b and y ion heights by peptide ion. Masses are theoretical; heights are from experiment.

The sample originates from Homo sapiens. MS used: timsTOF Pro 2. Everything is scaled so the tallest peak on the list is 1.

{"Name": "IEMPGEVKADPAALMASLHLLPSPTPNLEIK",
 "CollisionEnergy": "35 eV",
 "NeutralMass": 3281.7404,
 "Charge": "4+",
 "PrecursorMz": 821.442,
 "msms": {"243.134": [0.39, "b2"],"374.174": [0.60, "b3"],"389.239": [0.34, "y3"],"456.263": [0.81, "y8++"],"535.763": [0.73, "b10++"],"548.306": [0.58, "y10++"],"655.326": [0.96, "b13++"],"711.869": [0.47, "b14++"],"713.419": [0.33, "y6"],"756.360": [0.40, "b7"],"777.389": [0.72, "b15++"],"786.461": [0.60, "y14++"],"829.977": [0.57, "y15++"],"865.496": [1.00, "y16++"],"884.455": [0.32, "b8"],"911.520": [0.50, "y8"],"931.016": [0.59, "y17++"],"987.558": [0.72, "y18++"],"998.552": [0.58, "y9"],"1023.077": [0.76, "y19++"],"1038.037": [0.60, "b20++"],"1070.519": [0.35, "b10"],"1094.579": [0.64, "b21++"],"1095.604": [0.37, "y10"],"1107.122": [0.41, "y21++"],"1186.621": [0.75, "b23++"],"1238.609": [0.32, "b12"],"1264.201": [0.80, "y24++"],"1321.773": [0.34, "y12"],"1422.730": [0.32, "b14"]}}

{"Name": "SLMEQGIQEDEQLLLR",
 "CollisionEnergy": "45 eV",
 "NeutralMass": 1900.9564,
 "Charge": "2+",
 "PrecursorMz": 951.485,
 "msms": {"288.203": [0.45, "y2"],"332.164": [1.00, "b3"],"401.287": [0.56, "y3"],"461.206": [0.45, "b4"],"514.371": [0.79, "y4"],"589.265": [0.35, "b5"],"642.430": [0.48, "y5"],"646.286": [0.58, "b6"],"759.371": [0.30, "b7"],"771.472": [0.35, "y6"],"886.499": [0.28, "y7"],"887.429": [0.32, "b8"],"1015.542": [0.26, "y8"],"1016.472": [0.37, "b9"],"1143.600": [0.45, "y9"],"1256.684": [0.16, "y10"],"1313.706": [0.23, "y11"],"1388.600": [0.38, "b12"],"1441.765": [0.23, "y12"],"1501.684": [0.24, "b13"]}}

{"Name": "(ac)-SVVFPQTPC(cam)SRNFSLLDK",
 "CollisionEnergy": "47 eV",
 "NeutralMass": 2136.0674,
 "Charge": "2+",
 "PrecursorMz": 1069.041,
 "msms": {"229.118": [0.73, "b2"],"475.255": [0.41, "b4"],"700.366": [0.97, "b6"],"898.467": [1.00, "b8"],"1239.615": [0.36, "y10"],"1437.715": [0.52, "y12"],"1649.774": [0.47, "b14"]}}

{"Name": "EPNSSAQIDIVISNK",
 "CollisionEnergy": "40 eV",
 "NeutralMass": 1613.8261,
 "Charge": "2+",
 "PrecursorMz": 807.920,
 "msms": {"261.156": [0.57, "y2"],"341.146": [0.38, "b3"],"348.188": [0.46, "y3"],"428.178": [1.00, "b4"],"461.272": [0.42, "y4"],"515.210": [0.32, "b5"],"560.340": [0.22, "y5"],"586.247": [0.39, "b6"],"673.424": [0.31, "y6"],"714.305": [0.27, "b7"],"788.451": [0.57, "y7"],"827.389": [0.25, "b8"],"901.535": [0.30, "y8"],"942.416": [0.30, "b9"],"1029.594": [0.38, "y9"],"1055.500": [0.20, "b10"],"1100.631": [0.35, "y10"],"1154.569": [0.40, "b11"],"1187.663": [0.45, "y11"],"1267.653": [0.28, "b12"],"1274.695": [0.22, "y12"],"1388.738": [0.26, "y13"]}}